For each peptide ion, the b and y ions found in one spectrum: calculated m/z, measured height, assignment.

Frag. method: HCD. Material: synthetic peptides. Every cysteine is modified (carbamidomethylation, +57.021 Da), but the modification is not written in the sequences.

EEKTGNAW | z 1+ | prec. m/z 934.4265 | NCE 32
[259.092, 0.12] b2
[276.134, 0.20] y2
[387.187, 0.41] b3
[488.235, 1.00] b4
[545.257, 0.34] b5
[548.246, 0.32] y5
[659.299, 0.63] b6
[676.341, 0.83] y6
[730.337, 0.76] b7
[805.384, 0.17] y7

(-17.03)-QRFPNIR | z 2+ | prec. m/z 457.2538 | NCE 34
[175.119, 0.54] y1
[250.153, 0.30] y4^2
[268.140, 0.52] b2
[288.203, 0.10] y2
[313.656, 0.04] b5^2
[323.687, 0.06] y5^2
[402.246, 0.14] y3
[415.209, 0.21] b3
[499.299, 1.00] y4
[626.305, 0.51] b5
[646.367, 0.62] y5
[739.389, 0.14] b6

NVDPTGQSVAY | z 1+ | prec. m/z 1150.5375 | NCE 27
[214.119, 0.12] b2
[253.118, 0.03] y2
[329.146, 0.19] b3
[352.187, 0.02] y3
[426.198, 0.07] b4
[439.219, 0.03] y4
[527.246, 0.11] b5
[567.277, 0.07] y5
[584.267, 0.17] b6
[624.299, 0.13] y6
[712.326, 0.85] b7
[725.346, 0.03] y7
[799.358, 0.49] b8
[822.399, 1.00] y8
[898.427, 0.58] b9
[937.426, 0.20] y9
[969.464, 0.36] b10
[1036.495, 0.01] y10

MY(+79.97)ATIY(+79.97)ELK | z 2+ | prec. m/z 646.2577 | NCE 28
[147.113, 0.23] y1
[260.197, 0.19] y2
[375.077, 0.76] b2
[389.239, 0.07] y3
[446.115, 0.34] b3
[547.162, 0.14] b4
[632.269, 0.47] y4
[745.353, 0.29] y5
[846.401, 0.41] y6
[903.276, 0.05] b6
[917.438, 1.00] y7
[1032.318, 0.05] b7
[1160.468, 0.42] y8

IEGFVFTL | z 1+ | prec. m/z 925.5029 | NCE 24
[233.150, 0.09] y2
[243.134, 0.06] b2
[300.155, 0.06] b3
[380.218, 0.13] y3
[447.224, 0.41] b4
[479.286, 0.15] y4
[546.292, 1.00] b5
[626.355, 0.03] y5
[683.376, 0.12] y6
[693.361, 0.80] b6
[794.408, 0.45] b7
[812.419, 0.05] y7

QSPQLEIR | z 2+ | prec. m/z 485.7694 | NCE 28
[175.119, 0.09] y1
[216.098, 0.15] b2
[288.203, 0.19] y2
[313.151, 0.04] b3
[378.224, 1.00] y6^2
[417.246, 0.21] y3
[421.740, 0.04] y7^2
[530.330, 0.26] y4
[658.388, 0.12] y5
[755.441, 0.76] y6
[842.473, 0.05] y7

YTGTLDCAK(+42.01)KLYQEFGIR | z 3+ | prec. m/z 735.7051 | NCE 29
[175.119, 0.06] y1
[265.118, 0.24] b2
[345.224, 0.05] y3
[423.187, 0.05] b4
[492.293, 0.12] y4
[536.271, 0.01] b5
[577.322, 0.06] y9^2
[621.336, 0.10] y5
[662.375, 0.06] y10^2
[697.893, 0.04] y11^2
[749.394, 0.17] y6
[777.909, 0.23] y12^2
[835.422, 0.33] y13^2
[891.964, 0.27] y14^2
[912.457, 0.27] y7
[942.488, 0.12] y15^2
[970.999, 1.00] y16^2
[1021.522, 0.38] y17^2
[1025.542, 0.19] y8
[1052.472, 0.01] b9
[1153.636, 0.12] y9
[1323.742, 0.04] y10
[1394.779, 0.01] y11

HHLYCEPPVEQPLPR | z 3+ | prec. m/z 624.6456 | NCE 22
[241.658, 0.04] y4^2
[272.172, 0.06] y2
[275.125, 0.04] b2
[356.155, 0.06] b5^2
[370.208, 0.02] y6^2
[388.209, 0.03] b3
[420.677, 0.12] b6^2
[468.269, 0.07] y8^2
[469.203, 0.35] b7^2
[482.309, 0.26] y4
[516.795, 1.00] y9^2
[517.729, 0.07] b8^2
[551.273, 0.08] b4
[567.263, 0.09] b9^2
[610.367, 0.09] y5
[631.785, 0.08] b10^2
[695.814, 0.11] b11^2
[711.303, 0.06] b5
[739.410, 0.15] y6
[838.478, 0.05] y7
[840.346, 0.47] b6
[935.531, 0.21] y8
[937.398, 0.03] b7
[1032.584, 0.12] y9
[1133.520, 0.04] b9
[1262.562, 0.03] b10

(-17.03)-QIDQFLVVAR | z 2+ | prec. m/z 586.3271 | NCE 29
[175.119, 0.15] y1
[225.123, 0.09] b2
[246.156, 0.43] y2
[340.150, 0.27] b3
[345.224, 1.00] y3
[416.756, 0.03] y7^2
[444.293, 0.99] y4
[468.209, 0.60] b4
[557.377, 0.96] y5
[615.277, 0.70] b5
[704.445, 0.71] y6
[728.361, 0.21] b6
[827.430, 0.04] b7
[832.504, 0.06] y7
[947.531, 0.03] y8

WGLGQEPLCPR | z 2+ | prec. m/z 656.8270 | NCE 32
[175.119, 0.11] y1
[244.108, 0.42] b2
[272.172, 0.18] y2
[321.673, 0.03] y5^2
[357.192, 0.08] b3
[414.214, 0.05] b4
[432.202, 0.10] y3
[535.277, 0.02] y9^2
[542.272, 0.03] b5
[545.286, 0.03] y4
[642.339, 1.00] y5
[671.315, 0.03] b6
[771.382, 0.34] y6
[899.440, 0.18] y7
[956.462, 0.62] y8
[1069.546, 0.13] y9
[1126.567, 0.25] y10